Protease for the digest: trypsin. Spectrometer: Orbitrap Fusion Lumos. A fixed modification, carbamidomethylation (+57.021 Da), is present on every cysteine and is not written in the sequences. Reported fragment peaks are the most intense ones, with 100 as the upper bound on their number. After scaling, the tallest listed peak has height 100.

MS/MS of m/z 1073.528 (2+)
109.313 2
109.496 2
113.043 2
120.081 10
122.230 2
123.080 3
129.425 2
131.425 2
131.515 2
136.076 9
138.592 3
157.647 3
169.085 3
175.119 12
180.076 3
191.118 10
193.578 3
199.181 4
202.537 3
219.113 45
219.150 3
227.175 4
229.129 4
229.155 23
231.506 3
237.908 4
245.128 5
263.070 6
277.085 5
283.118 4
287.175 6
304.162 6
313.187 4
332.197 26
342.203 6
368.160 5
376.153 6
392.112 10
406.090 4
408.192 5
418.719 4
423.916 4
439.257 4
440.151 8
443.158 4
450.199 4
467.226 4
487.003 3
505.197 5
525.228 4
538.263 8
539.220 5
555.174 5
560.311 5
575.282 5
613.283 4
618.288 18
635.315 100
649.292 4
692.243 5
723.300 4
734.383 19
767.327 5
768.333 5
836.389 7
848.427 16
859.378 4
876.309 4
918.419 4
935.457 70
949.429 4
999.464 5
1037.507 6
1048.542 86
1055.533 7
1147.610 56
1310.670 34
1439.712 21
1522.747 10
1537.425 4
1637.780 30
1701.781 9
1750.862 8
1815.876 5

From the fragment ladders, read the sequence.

The neutral mass of the precursor (m/z 1073.528, 2+) is 2145.041 Da.

From the C-terminus, the y series, with water plus one proton (19.018) as its origin:
y1 175.119: +156.101 = R
y2 304.162: +129.043 = E
y3 467.226: +163.064 = Y
y4 538.263: +71.037 = A
y5 635.315: +97.052 = P
y6 734.383: +99.068 = V
y7 848.427: +114.044 = N
y8 935.457: +87.030 = S
y9 1048.542: +113.085 = L/I
y10 1147.610: +99.068 = V
y11 1310.670: +163.060 = Y
y12 1439.712: +129.042 = E
y14 1701.781: +262.069 = perhaps D + M(+15.99), or M + M (order unknown)
End of the y ladder to MH+: 444.27 = an open gap

b series read N-terminus first; origin at a proton (1.007):
b2 219.113: +218.106 = perhaps A + F (order unknown)
b3 332.197: +113.084 = L/I
b5 560.311: +228.114 = perhaps D + L/I, or E + V (order unknown)
b7 836.389: +276.078 = perhaps E + M(+15.99) (order unknown)

Between the cleavages of b 332.197 and y 1701.781, by the precursor mass: 113.08 = L/I
Between the cleavages of b 560.311 and y 1701.781, by the precursor mass: 115.04 = D
Between the cleavages of b 560.311 and y 1439.712, by the precursor mass: 147.03 = M(+15.99)

From these steps alone: [218.106]LLDM[+15.9949]EYVLSNVPAYER. Read L as L or I.

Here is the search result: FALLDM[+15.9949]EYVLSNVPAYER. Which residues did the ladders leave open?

Gap 218.106 -> FA (218.106)
Total: 2145.045 Da calculated, 2145.041 Da from the precursor.

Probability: 99%
Fragment matches: 175.12 (y1), 304.16 (y2), 467.23 (y3), 538.26 (y4), 635.32 (y5), 734.38 (y6), 848.43 (y7), 935.46 (y8), 1048.54 (y9), 1147.61 (y10), 1310.67 (y11), 1439.71 (y12), 1701.78 (y14), 219.11 (b2), 332.20 (b3), 560.31 (b5), 836.39 (b7), 450.20 (y3-NH3), 618.29 (y5-NH3), 1522.75 (y13-CH4SO), 1637.78 (y14-CH4SO), 1750.86 (y15-CH4SO), 191.12 (a2), 199.18 (internal LL-CO), 227.18 (internal LL), 263.07 (internal DM[+15.9949]), 277.09 (internal M[+15.9949]E), 342.20 (internal LLD), 376.15 (internal LDM[+15.9949]), 392.11 (internal DM[+15.9949]E), 440.15 (internal M[+15.9949]EY), 505.20 (internal LDM[+15.9949]E), 539.22 (internal M[+15.9949]EYV), 555.17 (internal DM[+15.9949]EY), 120.08 (immonium F), 136.08 (immonium Y)